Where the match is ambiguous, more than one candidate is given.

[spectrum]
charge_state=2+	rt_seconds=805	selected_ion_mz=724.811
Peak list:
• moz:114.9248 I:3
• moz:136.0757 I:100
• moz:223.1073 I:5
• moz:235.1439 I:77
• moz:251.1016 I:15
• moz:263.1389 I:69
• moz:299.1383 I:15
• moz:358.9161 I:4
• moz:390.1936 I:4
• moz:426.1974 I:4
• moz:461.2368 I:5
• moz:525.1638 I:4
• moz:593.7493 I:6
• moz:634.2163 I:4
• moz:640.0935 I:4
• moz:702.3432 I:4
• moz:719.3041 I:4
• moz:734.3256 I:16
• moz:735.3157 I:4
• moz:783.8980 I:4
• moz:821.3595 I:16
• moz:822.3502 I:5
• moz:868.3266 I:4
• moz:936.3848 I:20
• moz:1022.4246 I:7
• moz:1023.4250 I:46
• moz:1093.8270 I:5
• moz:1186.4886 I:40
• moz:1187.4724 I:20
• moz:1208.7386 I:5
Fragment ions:
m/z 390.1936: y3
m/z 461.2368: y4
m/z 734.3256: y7
m/z 821.3595: y8
m/z 936.3848: y9
m/z 1023.4250: y10
m/z 1186.4886: y11
m/z 593.7493: y11²⁺
m/z 263.1389: b2
m/z 426.1974: b3
m/z 235.1439: a2
m/z 223.1073: int. YS-CO
m/z 251.1016: int. YS
m/z 136.0757: Y immonium
Top candidate: VYYSN(deam)SGSEANEK
Posterior probability: 95%
Modified residues: deamidation on N5; Molecular formula: C61H89N15O26; Share of listed intensity explained: 82%; Bonds covered: 7 of 12

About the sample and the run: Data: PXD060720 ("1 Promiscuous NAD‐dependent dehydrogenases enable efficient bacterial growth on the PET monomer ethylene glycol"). The sample derives from Paracoccus denitrificans SD1. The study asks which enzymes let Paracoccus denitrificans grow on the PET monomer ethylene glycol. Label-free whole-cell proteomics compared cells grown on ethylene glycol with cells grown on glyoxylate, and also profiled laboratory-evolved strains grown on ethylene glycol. Sample conditions: material: cells. enzyme=trypsin. Which instrument and fragmentation? Orbitrap Exploris 480 and HCD.